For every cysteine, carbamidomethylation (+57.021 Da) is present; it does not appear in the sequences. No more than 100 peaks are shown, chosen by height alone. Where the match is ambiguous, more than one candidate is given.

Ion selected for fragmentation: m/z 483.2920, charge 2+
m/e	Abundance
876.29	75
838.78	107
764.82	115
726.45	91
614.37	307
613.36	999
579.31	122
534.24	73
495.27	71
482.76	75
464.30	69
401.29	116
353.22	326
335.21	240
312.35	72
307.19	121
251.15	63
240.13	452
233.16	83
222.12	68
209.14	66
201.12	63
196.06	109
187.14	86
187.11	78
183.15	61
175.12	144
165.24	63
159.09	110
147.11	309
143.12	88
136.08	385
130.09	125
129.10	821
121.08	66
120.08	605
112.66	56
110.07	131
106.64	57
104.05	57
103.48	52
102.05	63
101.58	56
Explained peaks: 175.12 y1, 222.12 b2-18, 240.13 b2, 307.19 y5^2, 335.21 b3-18, 353.22 b3, 401.29 y3, 613.36 y5, 614.37 y5 M+1, 726.45 y6
Possible peptides:
#1 (pyro)-QKLPDLLR: 99%
PTMs: cyclisation to pyroglutamate on the N-terminus
Molecular formula: C44H76N12O12
Share of listed intensity explained: 39%
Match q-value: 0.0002
Organism: Mus musculus
Observed mass: 964.569 Da
Residues the ladder does not order: Q1-K2, P4-D5

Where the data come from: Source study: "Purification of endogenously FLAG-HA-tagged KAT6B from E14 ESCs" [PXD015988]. The specimen is from Mus musculus. Recorded for this sample: strain: E14 embryonic stem cells; material: nuclear extract; genotype: endogenous N-terminal FLAG-HA-tagged Kat6b; treatment: FLAG affinity purification, bait KAT6B; extract: anti-FLAG pull-down eluate, in-gel trypsin digest. Peptides were generated by digestion with trypsin. The mass spectrometer used was Orbitrap Fusion Lumos, with HCD as the fragmentation method.